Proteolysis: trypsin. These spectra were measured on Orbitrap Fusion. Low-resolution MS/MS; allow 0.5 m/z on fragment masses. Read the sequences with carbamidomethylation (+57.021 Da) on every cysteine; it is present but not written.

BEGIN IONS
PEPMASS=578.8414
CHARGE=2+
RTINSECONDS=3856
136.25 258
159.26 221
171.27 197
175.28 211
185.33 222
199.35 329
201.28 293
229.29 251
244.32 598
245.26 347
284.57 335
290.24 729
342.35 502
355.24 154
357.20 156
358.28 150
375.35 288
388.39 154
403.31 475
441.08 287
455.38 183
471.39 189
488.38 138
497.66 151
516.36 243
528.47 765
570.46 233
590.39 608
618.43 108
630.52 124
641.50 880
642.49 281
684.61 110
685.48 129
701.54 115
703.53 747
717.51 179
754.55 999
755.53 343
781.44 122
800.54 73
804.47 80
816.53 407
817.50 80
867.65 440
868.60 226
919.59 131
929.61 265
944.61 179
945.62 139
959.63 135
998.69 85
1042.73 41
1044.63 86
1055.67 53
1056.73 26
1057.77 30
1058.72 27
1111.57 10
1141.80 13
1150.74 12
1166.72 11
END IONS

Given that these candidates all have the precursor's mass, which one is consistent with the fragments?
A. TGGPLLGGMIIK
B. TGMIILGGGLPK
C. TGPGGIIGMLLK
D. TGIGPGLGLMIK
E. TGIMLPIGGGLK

It is B, TGMIILGGGLPK. Totals of matched b and y ions: 6 for A, 14 for B, 4 for C, 4 for D and 8 for E.

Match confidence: 99%
Peaks accounted for:
244.32 y2
357.20 y3
471.39 y5
528.47 y6
641.50 y7
754.55 y8
867.65 y9
998.69 y10
1055.67 y11
159.26 b2
290.24 b3
403.31 b4
516.36 b5
800.54 b9
375.35 a4
488.38 a5
642.49 y7 M+1
755.53 y8 M+1
868.60 y9 M+1
1056.73 y11 M+1